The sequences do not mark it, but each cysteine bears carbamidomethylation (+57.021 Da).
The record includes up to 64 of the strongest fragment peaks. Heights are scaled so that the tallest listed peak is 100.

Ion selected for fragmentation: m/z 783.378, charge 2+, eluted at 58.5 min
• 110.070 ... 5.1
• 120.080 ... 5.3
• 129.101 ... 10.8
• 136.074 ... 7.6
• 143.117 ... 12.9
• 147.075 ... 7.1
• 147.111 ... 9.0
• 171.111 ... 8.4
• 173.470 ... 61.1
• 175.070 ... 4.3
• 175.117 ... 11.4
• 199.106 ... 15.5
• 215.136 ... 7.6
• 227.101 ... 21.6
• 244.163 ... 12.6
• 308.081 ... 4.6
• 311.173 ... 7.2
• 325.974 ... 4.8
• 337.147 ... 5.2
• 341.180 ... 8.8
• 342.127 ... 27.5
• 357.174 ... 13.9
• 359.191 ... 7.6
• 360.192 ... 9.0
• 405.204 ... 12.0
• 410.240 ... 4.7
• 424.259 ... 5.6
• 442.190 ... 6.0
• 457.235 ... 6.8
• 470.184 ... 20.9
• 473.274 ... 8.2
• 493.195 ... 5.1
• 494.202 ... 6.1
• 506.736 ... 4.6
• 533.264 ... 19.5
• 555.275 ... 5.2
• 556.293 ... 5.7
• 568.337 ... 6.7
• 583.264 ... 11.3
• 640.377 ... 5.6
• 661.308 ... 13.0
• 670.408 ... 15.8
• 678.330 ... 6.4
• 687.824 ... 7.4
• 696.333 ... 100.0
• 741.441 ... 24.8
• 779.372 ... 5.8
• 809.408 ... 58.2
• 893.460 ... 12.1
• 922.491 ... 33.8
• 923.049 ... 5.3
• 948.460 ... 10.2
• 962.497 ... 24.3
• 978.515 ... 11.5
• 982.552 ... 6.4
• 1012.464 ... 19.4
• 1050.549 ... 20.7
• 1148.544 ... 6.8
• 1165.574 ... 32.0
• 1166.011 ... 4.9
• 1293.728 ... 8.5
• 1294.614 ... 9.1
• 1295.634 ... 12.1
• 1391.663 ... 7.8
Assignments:
175.117	y1 +R
405.204	y3 +TE
533.264	y4 +Q
809.408	y6 +LY
922.491	y7 +I
1050.549	y8 +Q
1165.574	y9 +D
1294.614	y10 +E
1391.663	y11 +P
175.070	b2 +SS
1148.544	y9-NH3
687.824	y11-NH3^2+
147.075	a2
342.127	internal PED
357.174	internal DQI
470.184	internal PEDQ
583.264	internal PEDQI
136.074	Y immonium
Likeliest peptide: SSPEDQILYQTER (high)
Chemical formula: C66H104N18O26 | Intensity explained: 35% | Cleavages seen: 9 of 12 | Neutral mass: 1564.741 Da

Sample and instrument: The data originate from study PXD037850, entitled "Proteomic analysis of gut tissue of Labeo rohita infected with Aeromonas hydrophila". Origin (species): Labeo rohita. Conditions of this sample: material: intestine tissue; treatment: vehicle (PBS injection); time: 48 hours post infection. Protease used: trypsin. MS instrument: Orbitrap Fusion | fragmentation: HCD.